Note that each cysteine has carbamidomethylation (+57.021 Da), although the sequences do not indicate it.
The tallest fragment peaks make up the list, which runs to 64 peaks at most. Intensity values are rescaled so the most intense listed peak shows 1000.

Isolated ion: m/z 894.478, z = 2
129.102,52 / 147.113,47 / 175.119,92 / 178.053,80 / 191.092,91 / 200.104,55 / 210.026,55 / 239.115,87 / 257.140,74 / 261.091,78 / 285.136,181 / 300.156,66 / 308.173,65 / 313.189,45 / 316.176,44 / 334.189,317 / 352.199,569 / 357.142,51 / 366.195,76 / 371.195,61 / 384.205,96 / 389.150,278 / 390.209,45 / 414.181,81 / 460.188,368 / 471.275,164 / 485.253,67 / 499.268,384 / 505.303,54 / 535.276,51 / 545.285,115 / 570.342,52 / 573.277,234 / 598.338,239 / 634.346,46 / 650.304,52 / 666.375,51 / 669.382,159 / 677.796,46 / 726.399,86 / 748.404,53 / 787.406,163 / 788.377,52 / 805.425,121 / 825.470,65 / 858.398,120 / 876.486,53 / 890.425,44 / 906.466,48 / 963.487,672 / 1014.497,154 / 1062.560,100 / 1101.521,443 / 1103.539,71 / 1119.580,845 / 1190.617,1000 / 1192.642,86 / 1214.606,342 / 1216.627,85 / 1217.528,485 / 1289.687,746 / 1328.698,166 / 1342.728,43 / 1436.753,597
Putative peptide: ITHFVAGVGTGGTISGTGR
Probability: 99%
Modifications: none; Molecular formula: C77H126N24O25; Source protein: Cystathionine beta-synthase (cbs, A0ABY3Z5W8); Residues: 236-254; Protein's organism: Streptomyces rimosus; Observed mass: 1786.941 Da; Order taken from the database: I1-T2, G12-S15, G16-G18
Assignments:
129.102,52 "?" / 147.113,47 "?" / 175.119,92 "y1" / 178.053,80 "?" / 191.092,91 "?" / 200.104,55 "?" / 210.026,55 "?" / 239.115,87 "internal TH" / 257.140,74 "internal HF-CO" / 261.091,78 "?" / 285.136,181 "internal HF" / 300.156,66 "?" / 308.173,65 "?" / 313.189,45 "?" / 316.176,44 "?" / 334.189,317 "b3-H2O" / 352.199,569 "b3" / 357.142,51 "?" / 366.195,76 "?" / 371.195,61 "?" / 384.205,96 "internal HFV" / 389.150,278 "?" / 390.209,45 "y4" / 414.181,81 "?" / 460.188,368 "?" / 471.275,164 "a4" / 485.253,67 "internal THFV" / 499.268,384 "b4" / 505.303,54 "?" / 535.276,51 "?" / 545.285,115 "?" / 570.342,52 "a5" / 573.277,234 "?" / 598.338,239 "b5" / 634.346,46 "?" / 650.304,52 "?" / 666.375,51 "?" / 669.382,159 "b6" / 677.796,46 "?" / 726.399,86 "b7" / 748.404,53 "y8" / 787.406,163 "y17^2" / 788.377,52 "?" / 805.425,121 "y9" / 825.470,65 "b8" / 858.398,120 "?" / 876.486,53 "?" / 890.425,44 "?" / 906.466,48 "y10" / 963.487,672 "y11" / 1014.497,154 "?" / 1062.560,100 "y12" / 1101.521,443 "?" / 1103.539,71 "?" / 1119.580,845 "y13" / 1190.617,1000 "y14" / 1192.642,86 "?" / 1214.606,342 "?" / 1216.627,85 "?" / 1217.528,485 "?" / 1289.687,746 "y15" / 1328.698,166 "?" / 1342.728,43 "?" / 1436.753,597 "y16"

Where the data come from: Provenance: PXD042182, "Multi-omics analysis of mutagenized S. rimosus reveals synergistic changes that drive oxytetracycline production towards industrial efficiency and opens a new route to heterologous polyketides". Taxonomy: Streptomyces rimosus subsp. rimosus. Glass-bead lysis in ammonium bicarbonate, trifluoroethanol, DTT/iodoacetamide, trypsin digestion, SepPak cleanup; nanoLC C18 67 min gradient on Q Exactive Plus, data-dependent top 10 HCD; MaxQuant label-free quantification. Recorded for this sample: material: cells. Enzyme used for proteolysis: trypsin. Processing: isotope clusters collapsed and converted to charge 1; other peaks left as measured.